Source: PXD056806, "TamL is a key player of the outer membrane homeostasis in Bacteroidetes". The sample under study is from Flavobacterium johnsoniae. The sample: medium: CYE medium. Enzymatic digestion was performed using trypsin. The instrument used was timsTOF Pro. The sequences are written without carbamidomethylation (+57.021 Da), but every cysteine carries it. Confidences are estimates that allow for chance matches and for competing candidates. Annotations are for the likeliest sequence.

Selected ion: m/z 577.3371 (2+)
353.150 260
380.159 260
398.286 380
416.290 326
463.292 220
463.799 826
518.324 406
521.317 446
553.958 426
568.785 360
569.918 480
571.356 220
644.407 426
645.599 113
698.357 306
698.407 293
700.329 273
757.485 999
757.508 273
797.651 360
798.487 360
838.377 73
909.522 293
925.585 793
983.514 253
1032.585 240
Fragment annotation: y6 = 757.485, y8 = 925.585, y5 = 644.407, y3-H2O = 398.286, y3 = 416.290, b4-NH3 = 380.159, y8(2+) = 463.292
Assignment: NNPALDILRK, highly likely, 90%
Modifications: none
Monoisotopic mass: 1152.6615 Da
Backbone bonds with an ion: 4 of 9
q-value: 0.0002
Measured neutral mass: 1152.660 Da
Residues the ladder does not order: P3-A4, D6-I7, L8-K10